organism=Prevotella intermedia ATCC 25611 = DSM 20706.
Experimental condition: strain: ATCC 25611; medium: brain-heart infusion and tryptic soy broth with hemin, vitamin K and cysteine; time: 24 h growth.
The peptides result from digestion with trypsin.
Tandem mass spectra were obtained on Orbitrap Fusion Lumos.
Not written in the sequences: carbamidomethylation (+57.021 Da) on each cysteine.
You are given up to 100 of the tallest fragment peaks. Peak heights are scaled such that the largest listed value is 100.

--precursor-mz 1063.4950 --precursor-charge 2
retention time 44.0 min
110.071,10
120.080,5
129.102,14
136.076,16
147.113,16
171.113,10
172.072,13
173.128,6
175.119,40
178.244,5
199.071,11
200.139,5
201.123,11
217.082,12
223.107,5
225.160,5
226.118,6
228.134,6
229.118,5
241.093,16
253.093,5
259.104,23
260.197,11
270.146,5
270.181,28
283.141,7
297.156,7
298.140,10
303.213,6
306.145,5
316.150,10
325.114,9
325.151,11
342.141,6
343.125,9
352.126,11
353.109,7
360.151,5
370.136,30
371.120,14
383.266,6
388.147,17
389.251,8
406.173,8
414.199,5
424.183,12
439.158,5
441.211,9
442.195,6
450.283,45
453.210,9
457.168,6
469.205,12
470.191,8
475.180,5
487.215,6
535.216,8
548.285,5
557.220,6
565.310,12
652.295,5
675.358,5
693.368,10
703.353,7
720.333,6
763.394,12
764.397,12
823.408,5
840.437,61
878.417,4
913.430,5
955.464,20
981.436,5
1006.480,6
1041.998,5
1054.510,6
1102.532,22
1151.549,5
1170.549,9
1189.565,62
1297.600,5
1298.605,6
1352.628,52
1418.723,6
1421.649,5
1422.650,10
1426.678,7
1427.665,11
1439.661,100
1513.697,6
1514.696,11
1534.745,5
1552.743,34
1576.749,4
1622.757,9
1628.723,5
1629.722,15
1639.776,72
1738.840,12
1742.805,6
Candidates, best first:
1) GNSEVSLSYSFDFQDFKR, near certain
Modified residues: none; Calculated mass: 2124.9752 Da; Explained intensity: 64%; Stretches of unproven order: G1-N2
Peak annotations:
175.119,y_1
303.213,y_2
450.283,y_3
565.310,y_4
693.368,y_5
840.437,y_6
955.464,y_7
1102.532,y_8
1189.565,y_9
1352.628,y_10
1439.661,y_11
720.333,y_11++
1552.743,y_12
1639.776,y_13
1738.840,y_14
172.072,b_2
259.104,b_3
388.147,b_4
487.215,b_5
548.285,y_4-NH3
675.358,y_5-H2O
823.408,y_6-NH3
1421.649,y_11-H2O
1534.745,y_12-H2O
1622.757,y_13-NH3
241.093,b_3-H2O
370.136,b_4-H2O
371.120,b_4-NH3
469.205,b_5-H2O
470.191,b_5-NH3
557.220,b_6-NH3
360.151,a_4
173.128,int SL-CO
199.071,int SE-H2O
201.123,int SL
217.082,int SE
229.118,int EV
298.140,int SEV-H2O
316.150,int SEV
120.080,F immonium
136.076,Y immonium
Apparently also in the isolation window: GLVLIDSGAQYQDGTTDITR [z=2] - b_2 171.113, b_3 270.181, b_4 383.266, y_3 389.251, y_7 763.394, y_8 878.417, y_9 1006.480, y_11 1297.600